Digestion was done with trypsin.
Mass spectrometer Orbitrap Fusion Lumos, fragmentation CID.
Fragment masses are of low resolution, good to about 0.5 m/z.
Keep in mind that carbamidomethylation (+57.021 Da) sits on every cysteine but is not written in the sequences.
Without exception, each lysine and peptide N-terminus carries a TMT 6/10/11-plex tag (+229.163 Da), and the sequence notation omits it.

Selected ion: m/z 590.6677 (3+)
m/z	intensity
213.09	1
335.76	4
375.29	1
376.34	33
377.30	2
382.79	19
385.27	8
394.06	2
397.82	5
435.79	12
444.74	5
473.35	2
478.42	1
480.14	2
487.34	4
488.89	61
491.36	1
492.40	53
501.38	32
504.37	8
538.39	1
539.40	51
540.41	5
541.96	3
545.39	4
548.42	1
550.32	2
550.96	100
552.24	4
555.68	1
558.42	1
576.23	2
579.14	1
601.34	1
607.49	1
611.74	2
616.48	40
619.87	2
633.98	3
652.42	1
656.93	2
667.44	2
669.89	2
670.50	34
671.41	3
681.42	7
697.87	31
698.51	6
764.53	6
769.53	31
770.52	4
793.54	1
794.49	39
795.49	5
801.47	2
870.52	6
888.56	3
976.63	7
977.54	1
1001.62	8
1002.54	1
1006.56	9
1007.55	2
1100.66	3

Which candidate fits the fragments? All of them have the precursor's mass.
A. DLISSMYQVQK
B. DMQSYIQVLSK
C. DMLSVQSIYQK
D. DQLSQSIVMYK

The answer is D.

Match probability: 0.99
Annotated peaks: 335.76 y3^2, 376.34 y1, 377.30 y1 isotope, 385.27 y4^2, 435.79 b6-18^2, 444.74 b6^2, 492.40 b7-18^2, 501.38 b7^2, 539.40 y2, 541.96 b8-18^2, 550.96 b8^2, 616.48 b9^2, 670.50 y3, 671.41 y3 isotope, 697.87 b10^2, 769.53 y4, 770.52 y4 isotope, 801.47 b5, 870.52 b6-18, 888.56 b6, 1001.62 b7, 1002.54 b7 isotope, 1100.66 b8